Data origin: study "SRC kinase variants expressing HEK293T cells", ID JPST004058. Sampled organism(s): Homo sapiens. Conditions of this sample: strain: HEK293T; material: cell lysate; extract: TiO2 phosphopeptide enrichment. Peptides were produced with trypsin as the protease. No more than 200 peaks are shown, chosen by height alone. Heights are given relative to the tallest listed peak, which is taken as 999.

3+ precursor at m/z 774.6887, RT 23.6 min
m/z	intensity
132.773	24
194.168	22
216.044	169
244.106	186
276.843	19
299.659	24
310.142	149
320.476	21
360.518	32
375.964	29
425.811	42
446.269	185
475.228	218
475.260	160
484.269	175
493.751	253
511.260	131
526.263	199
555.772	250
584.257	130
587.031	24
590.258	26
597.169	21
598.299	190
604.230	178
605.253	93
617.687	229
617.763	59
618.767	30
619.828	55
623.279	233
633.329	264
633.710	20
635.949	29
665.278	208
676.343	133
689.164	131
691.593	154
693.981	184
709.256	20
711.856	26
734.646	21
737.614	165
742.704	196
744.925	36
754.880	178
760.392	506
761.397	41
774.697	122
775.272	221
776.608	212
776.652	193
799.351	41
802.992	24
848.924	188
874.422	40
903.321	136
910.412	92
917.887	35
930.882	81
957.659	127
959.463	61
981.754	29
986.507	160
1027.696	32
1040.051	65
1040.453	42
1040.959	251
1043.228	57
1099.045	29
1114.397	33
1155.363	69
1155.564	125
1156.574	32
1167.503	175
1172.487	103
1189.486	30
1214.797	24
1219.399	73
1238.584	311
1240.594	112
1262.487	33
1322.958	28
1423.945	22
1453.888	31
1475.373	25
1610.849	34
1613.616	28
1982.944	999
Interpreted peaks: 475.260 y4, 760.392 y7, 986.507 y9, 493.751 y9++, 1167.503 y10, 584.257 y10++, 1040.453 y19++, 693.981 y19+++, 1155.564 b11, 633.329 y12-H3PO4++, 754.880 y14-H3PO4++, 848.924 y16-H3PO4++, 1238.584 b12-H3PO4, 761.397 y7 M+1, 1156.574 b11 M+1
First choice: LEPSTSTDQPVT(+79.97)PEPTSQATR
Confidence in the match: 90%
Mods: phosphorylation on T12
Chemical formula: C93H153N26O41P
Share of listed intensity explained: 26%
Bonds covered: 5 of 20
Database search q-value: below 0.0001
Protein match: Mediator of DNA damage checkpoint protein 1 (MDC1, Q14676)
Organism: Homo sapiens
Precursor neutral mass: 2321.044 Da